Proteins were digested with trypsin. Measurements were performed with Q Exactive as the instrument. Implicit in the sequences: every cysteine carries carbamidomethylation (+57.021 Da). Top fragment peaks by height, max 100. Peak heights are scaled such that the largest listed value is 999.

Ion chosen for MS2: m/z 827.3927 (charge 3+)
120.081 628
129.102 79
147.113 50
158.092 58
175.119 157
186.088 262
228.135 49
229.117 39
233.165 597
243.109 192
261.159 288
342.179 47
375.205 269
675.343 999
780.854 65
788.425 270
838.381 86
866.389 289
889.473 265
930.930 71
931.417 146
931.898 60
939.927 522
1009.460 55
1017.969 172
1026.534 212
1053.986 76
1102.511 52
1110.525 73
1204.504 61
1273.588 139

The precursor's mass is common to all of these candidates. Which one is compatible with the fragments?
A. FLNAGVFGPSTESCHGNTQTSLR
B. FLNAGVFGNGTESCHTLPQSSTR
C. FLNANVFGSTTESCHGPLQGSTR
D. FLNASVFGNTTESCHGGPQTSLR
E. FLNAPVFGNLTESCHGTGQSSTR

B. Per candidate, the matched b and y ions number 7 for A, 12 for B, 5 for C, 5 for D and 5 for E.

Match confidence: high, 99%
Fragment assignments: y6 = 675.343 | Imm-F = 120.081 | a2 = 233.165 | y17 2+ = 939.927 | y16 2+ = 866.389 | b2 = 261.159 | y7 = 788.425 | b3 = 375.205 | y8 = 889.473 | int. NA = 186.088 | y9 = 1026.534 | int. NAG = 243.109 | y19 2+ = 1017.969 | y1 = 175.119 | y17-NH3 2+ = 931.417 | y11 = 1273.588 | y14 2+ = 780.854 | y1-NH3 = 158.092 | y19-NH3 2+ = 1009.460 | int. LN = 228.135 | int. NAGV = 342.179